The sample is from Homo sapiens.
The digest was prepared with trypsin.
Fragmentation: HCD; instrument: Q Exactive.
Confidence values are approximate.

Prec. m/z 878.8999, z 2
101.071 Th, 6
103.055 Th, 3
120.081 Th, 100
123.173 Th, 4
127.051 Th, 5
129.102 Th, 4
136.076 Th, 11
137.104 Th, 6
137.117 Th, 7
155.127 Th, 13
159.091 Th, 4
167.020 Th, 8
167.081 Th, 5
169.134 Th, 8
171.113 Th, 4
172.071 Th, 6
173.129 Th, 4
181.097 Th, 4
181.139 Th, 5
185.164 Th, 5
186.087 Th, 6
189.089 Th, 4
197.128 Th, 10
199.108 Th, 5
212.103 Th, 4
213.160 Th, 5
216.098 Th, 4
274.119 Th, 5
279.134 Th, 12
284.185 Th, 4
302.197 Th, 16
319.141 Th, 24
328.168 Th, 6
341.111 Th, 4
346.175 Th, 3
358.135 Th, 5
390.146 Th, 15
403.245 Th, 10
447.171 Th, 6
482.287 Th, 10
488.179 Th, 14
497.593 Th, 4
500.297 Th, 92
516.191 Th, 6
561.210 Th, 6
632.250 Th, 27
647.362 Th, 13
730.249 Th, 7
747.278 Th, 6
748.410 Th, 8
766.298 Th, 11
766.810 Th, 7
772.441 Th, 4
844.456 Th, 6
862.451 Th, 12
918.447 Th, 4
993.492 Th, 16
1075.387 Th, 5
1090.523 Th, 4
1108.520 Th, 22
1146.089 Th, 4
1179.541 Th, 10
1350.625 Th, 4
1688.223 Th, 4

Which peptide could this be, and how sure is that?
QMFGNADMNTFPTFK(+8)
Posterior probability: 99%
Other contenders: none

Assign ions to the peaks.
101.071 a1, 120.081 imm. F, 137.117 y1-H2O, 155.127 y1, 171.113 internal PT-CO, 172.071 internal GN, 181.097 internal PT-H2O, 186.087 internal NA, 199.108 internal PT, 216.098 internal NT, 284.185 y2-H2O, 302.197 y2, 319.141 internal FGN, 328.168 internal TFP-H2O, 346.175 internal TFP, 358.135 internal GNAD, 390.146 b3-NH3, 403.245 y3, 447.171 b4-NH3, 482.287 y4-H2O, 500.297 y4, 561.210 b5-NH3, 632.250 b6-NH3, 647.362 y5, 747.278 b7-NH3, 748.410 y6, 844.456 y7-H2O, 862.451 y7, 993.492 y8, 1090.523 y9-H2O, 1108.520 y9, 1179.541 y10, 1350.625 y12

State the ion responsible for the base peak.
m/z 120.081 corresponds to imm. F, i.e. the immonium ion of phenylalanine.

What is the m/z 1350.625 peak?
Peak at m/z 1350.625, assigned y12: the last 12 residues (GNADMNTFPTFK), charge 1+.

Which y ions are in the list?
y1, y2, y3, y4, y5, y6, y7, y8, y9, y10 and y12.